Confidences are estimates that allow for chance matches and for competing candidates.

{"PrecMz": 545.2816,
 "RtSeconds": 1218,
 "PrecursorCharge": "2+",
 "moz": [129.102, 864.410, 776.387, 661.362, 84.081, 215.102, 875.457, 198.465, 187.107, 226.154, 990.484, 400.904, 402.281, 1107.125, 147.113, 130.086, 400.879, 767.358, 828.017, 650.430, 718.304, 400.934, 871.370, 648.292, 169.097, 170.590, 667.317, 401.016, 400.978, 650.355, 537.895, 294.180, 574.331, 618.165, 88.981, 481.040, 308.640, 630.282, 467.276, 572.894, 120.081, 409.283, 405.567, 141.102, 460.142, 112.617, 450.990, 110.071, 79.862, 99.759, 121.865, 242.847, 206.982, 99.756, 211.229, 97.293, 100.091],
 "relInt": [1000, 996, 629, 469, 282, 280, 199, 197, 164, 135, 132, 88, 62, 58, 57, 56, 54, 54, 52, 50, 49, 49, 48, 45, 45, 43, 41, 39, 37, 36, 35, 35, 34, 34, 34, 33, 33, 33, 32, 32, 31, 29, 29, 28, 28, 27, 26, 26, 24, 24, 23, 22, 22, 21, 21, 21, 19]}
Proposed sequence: VDVDSGDRVK
Certainty: 0.99
Modified residues: none; Elemental formula: C44H76N14O18; Calculated mass: 1088.5462 Da; Precursor mass error: +2.2 ppm; Share of listed intensity explained: 54%; Backbone bonds with an ion: 7 of 9; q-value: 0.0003; Organism: Schistosoma mansoni; Observed mass: 1088.549 Da; Order taken from the database: G6-D7, R8-V9
Annotated peaks: 84.08 [imm. K-NH3], 129.10 [y1-H2O], 130.09 [y1-NH3], 147.11 [y1], 187.11 [a2], 215.10 [b2], 402.28 [y3], 574.33 [y5], 661.36 [y6], 776.39 [y7], 875.46 [y8], 990.48 [y9]

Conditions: Organism(s): Schistosoma mansoni. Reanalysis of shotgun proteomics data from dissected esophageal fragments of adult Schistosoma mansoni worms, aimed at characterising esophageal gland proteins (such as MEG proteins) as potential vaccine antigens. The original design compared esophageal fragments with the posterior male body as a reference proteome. Experimental condition: material: esophageal fragment of adult worm; time: adult, 45 days after mouse infection. The digestion used trypsin. The instrument was Q Exactive HF.